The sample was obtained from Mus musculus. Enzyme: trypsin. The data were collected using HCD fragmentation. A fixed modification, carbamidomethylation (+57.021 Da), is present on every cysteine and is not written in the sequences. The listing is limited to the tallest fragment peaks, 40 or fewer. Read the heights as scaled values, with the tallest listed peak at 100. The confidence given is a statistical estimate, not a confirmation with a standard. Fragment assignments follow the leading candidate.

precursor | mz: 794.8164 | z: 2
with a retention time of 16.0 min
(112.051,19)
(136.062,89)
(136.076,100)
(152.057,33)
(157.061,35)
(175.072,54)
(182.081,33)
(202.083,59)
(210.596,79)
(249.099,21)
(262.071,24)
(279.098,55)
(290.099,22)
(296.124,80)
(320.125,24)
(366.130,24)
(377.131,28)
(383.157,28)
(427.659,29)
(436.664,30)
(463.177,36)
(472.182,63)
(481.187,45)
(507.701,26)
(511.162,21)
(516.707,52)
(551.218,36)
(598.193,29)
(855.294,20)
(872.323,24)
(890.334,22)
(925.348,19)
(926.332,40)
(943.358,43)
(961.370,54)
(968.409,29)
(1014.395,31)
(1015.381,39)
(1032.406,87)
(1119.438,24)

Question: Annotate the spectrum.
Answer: y1+ +Y (182.081), y2+ +N (296.124), y3+ +S (383.157), b8+ (890.334), b9+ +A (961.370), b9++ (481.187), b10+ +A (1032.406), b10++ (516.707), b11+ +S (1119.438), y2-NH3+ (279.098), y3-NH3+ (366.130), b2-NH3+ (249.099), b4-NH3+ (511.162), b5-NH3+ (598.193), b8-H2O+ (872.323), b8-H2O++ (436.664), b9-H2O+ (943.358), b9-H2O++ (472.182), b10-CH4SO+ (968.409), b10-H2O+ (1014.395), b10-NH3+ (1015.381), b10-H2O++ (507.701), b11-H2O++ (551.218), internal SS-H2O (157.061), internal SS (175.072), internal SN (202.083), internal DSS (290.099), Y immonium (136.076)

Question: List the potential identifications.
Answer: QHM(+15.99)DSSTSAASSSNY
ID confidence: secure

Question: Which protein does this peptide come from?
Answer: Ribonuclease pancreatic (RNASE1, P61823, Bos taurus), residues 37 to 51.

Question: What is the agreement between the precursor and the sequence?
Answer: The m/z calculates to 794.8126, so the error is +4.7 ppm.